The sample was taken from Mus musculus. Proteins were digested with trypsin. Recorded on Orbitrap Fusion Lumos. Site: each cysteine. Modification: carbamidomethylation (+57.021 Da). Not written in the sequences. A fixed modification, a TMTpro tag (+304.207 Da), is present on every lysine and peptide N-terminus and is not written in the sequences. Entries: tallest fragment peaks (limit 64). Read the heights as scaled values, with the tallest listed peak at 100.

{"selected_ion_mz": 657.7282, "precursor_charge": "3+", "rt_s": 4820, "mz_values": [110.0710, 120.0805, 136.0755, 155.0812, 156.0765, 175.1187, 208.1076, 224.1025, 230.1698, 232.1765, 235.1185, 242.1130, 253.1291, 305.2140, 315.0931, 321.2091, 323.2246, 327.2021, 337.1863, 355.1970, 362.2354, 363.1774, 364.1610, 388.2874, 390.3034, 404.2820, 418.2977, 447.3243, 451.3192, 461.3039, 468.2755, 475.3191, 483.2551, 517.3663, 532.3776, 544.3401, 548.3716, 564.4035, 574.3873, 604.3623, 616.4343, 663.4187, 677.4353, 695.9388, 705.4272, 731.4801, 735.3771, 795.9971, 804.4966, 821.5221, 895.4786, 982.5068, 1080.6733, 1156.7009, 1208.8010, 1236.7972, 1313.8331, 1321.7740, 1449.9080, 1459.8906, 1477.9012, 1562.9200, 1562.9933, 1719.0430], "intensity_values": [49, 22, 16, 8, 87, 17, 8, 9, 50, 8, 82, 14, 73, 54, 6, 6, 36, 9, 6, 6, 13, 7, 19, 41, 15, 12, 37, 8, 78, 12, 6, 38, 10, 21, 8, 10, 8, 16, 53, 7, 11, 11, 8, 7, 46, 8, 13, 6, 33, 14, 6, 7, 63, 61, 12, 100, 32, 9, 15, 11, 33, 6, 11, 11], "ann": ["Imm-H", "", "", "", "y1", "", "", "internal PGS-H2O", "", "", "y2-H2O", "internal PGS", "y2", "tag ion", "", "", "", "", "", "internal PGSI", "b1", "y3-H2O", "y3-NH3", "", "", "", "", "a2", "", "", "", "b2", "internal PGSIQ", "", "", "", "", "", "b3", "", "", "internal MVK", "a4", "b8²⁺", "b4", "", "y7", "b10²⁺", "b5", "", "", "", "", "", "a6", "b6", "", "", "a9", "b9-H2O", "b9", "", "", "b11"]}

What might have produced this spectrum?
{"GLVMVKPGSIQPH": "very strong, 99%"}

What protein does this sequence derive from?
Elongation factor Tu, mitochondrial (Tufm, Q8BFR5), residues 337 to 349.